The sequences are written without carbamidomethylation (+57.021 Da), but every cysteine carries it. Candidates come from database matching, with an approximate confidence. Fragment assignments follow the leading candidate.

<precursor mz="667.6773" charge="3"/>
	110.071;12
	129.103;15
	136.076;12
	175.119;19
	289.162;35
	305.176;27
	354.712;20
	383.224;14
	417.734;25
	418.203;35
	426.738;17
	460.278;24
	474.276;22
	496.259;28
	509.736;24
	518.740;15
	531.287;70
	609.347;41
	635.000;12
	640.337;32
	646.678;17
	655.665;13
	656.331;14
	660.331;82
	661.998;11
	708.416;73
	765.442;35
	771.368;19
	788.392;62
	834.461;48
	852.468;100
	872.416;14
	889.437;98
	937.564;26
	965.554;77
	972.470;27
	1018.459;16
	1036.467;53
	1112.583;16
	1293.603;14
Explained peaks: 175.119: y1+; 289.162: y2+; 305.176: b5++; 354.712: b6++; 383.224: b7++; 417.734: b8-H2O++; 418.203: y3+; 426.738: b8++; 474.276: b9-H2O++; 496.259: b4+; 509.736: y8-H2O++; 518.740: y8++; 531.287: y4+; 609.347: b5+; 660.331: y5+; 661.998: parent-NH3+++; 708.416: b6+; 765.442: b7+; 771.368: y6-NH3+; 788.392: y6+; 834.461: b8-H2O+; 852.468: b8+; 872.416: y7-NH3+; 889.437: y7+; 937.564: a9+; 965.554: b9+; 972.470: y8-CH4SO+; 1018.459: y8-H2O+; 1036.467: y8+; 1112.583: b10+; 1293.603: y11+
ID: RPNQLVGSIM(ox)TQELENR (high)
Chemical formula: C82H141N27O29S
Backbone bonds with an ion: 13 of 16
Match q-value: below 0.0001
Neutral mass: 2000.010 Da

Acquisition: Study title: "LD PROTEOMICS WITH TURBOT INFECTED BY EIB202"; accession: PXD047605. Species sampled: Scophthalmus maximus. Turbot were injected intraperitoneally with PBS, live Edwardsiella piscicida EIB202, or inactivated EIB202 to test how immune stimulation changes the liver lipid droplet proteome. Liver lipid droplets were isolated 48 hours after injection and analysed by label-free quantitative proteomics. Experimental condition: material: liver lipid droplets; time: 48 hours post-injection; treatment: PBS injection (control). Proteolysis: trypsin. The peptide ions were fragmented by HCD; the mass spectrometer was Q Exactive HF.